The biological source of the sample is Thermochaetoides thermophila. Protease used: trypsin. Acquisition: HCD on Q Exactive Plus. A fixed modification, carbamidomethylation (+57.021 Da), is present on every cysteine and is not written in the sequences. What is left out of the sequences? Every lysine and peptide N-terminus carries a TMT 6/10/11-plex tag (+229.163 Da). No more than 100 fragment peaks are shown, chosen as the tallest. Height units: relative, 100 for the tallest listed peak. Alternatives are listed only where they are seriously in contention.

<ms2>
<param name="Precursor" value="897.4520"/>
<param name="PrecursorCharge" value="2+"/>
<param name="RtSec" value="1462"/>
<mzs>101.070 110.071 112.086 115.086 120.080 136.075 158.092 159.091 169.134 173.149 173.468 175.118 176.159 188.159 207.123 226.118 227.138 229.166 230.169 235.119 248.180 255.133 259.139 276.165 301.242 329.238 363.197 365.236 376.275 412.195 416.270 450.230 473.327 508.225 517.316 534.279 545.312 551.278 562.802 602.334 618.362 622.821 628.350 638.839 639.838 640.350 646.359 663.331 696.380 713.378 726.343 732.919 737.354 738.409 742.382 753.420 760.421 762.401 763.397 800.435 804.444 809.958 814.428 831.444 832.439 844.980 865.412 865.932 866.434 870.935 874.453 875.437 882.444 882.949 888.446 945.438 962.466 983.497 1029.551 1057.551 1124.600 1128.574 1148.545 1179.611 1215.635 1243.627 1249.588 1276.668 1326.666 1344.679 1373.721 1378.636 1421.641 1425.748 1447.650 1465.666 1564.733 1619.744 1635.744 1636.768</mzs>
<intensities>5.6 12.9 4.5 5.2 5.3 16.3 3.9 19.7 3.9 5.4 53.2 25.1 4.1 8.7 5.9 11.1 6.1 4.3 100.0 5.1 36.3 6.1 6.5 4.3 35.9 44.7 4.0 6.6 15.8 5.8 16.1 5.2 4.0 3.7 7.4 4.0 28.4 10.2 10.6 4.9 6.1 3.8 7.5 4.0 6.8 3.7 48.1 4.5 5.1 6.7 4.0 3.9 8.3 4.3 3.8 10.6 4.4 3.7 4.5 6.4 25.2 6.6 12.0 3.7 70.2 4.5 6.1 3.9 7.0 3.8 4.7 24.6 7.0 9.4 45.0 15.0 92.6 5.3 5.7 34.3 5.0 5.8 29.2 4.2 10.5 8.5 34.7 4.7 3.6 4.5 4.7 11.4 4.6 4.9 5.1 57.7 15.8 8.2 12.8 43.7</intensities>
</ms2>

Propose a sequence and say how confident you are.
VSETWPQWTSSTR (near certain)

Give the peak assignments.
whole tag = 230.169; y8 = 962.466; b5 = 832.439; y12 = 1465.666; b4 = 646.359; precursor-H2O 2+ = 888.446; b1 = 329.238; a1 = 301.242; y10 = 1249.588; b7 = 1057.551; y9 = 1148.545; b3 = 545.312; a5 = 804.444; y1 = 175.118; immonium W = 159.091; b2 = 416.270; y8-NH3 = 945.438; b5-H2O = 814.428; y11 = 1378.636; int(PQ) = 226.118; a8 = 1215.635; y5 = 551.278; b8 = 1243.627; y6 = 737.354; b4-H2O = 628.350; a3 = 517.316; y2-NH3 = 259.139; a4 = 618.362; y7 = 865.412; int(WPQ) = 412.195; a7 = 1029.551; immonium Q = 101.070; y4 = 450.230; y12-H2O = 1447.650; immonium R-NH3 = 112.086; b9 = 1344.679; y2 = 276.165; y3 = 363.197; y1-NH3 = 158.092; b9-H2O = 1326.666

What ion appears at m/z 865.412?
m/z 865.412 represents y7, namely the last 7 residues (QWTSSTR), charge 1+.

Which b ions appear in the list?
b1, b2, b3, b4, b5, b7, b8 and b9.

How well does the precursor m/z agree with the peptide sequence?
Theoretical m/z = 897.4546, thus error = -2.9 ppm.

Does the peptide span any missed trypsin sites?
None.